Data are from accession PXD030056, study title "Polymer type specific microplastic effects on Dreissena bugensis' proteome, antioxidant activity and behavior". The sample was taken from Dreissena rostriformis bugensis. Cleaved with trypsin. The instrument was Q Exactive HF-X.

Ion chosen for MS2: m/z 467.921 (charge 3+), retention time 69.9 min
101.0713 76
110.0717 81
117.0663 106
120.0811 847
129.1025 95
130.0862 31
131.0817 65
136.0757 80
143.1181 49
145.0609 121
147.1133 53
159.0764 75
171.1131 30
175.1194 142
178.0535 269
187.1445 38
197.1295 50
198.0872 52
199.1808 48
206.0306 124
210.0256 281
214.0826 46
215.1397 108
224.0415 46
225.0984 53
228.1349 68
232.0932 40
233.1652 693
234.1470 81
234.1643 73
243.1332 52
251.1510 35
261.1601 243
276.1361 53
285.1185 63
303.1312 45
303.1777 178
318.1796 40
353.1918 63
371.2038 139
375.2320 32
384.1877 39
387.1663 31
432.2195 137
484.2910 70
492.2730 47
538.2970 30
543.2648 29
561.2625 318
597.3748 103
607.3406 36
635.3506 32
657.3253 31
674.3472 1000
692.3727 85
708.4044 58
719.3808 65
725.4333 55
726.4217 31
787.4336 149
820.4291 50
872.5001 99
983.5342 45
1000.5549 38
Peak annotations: y1 (147.1133), y2 (234.1470), y3 (371.2038), y4 (484.2910), y5 (597.3748), y6 (725.4333), y7 (872.5001), y8 (1000.5549), b2 (145.0609), b3 (232.0932), b4 (303.1312), y1-H2O (129.1025), y1-NH3 (130.0862), y3-H2O (353.1918), y6-NH3 (708.4044), y8-NH3 (983.5342), y8-NH3++ (492.2730), b3-H2O (214.0826), b4-H2O (285.1185), b5-H2O (384.1877), a2 (117.0663), immonium Q (101.0713), immonium H (110.0717), immonium F (120.0811)
Rank 1: SGSAVQFQLLHSK - 99%
Mods: none; Elemental formula: C62H100N18O19; Backbone bonds with an ion: 11 of 12; Source protein: AP-2 complex subunit alpha (DPMN_008037, A0A9D4MXL7); Residues the ladder does not order: S1-G2